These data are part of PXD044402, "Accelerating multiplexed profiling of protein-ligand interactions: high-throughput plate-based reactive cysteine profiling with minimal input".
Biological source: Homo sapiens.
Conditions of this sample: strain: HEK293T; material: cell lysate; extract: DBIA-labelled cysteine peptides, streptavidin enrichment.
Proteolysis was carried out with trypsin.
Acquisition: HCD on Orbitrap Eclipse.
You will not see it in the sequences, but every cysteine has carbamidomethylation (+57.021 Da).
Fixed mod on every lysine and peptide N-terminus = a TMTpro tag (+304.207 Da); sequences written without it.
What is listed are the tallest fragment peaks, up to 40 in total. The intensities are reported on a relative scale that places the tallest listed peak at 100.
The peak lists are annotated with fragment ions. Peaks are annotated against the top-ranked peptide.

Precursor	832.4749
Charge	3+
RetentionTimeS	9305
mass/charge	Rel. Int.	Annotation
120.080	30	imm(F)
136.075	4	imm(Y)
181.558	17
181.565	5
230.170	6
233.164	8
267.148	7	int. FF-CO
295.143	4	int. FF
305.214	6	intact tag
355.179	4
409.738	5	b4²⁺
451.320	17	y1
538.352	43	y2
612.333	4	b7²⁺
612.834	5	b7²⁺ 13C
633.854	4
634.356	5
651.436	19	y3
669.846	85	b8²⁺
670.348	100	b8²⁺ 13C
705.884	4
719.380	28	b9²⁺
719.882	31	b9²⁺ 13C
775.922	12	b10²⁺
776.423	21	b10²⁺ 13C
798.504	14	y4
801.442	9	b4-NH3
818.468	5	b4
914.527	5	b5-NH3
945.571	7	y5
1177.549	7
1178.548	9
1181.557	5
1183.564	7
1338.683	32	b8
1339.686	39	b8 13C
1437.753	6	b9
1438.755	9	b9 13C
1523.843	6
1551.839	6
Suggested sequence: DRLEIYEDVLFFLSK
Chance of being right: 0.99
Modifications: only the fixed ones | Calculated monoisotopic mass: 2494.3969 Da | Mass error: +2.4 ppm | Backbone bonds with an ion: 9 of 14 | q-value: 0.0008 | Species: Homo sapiens | Observed mass: 2494.403 Da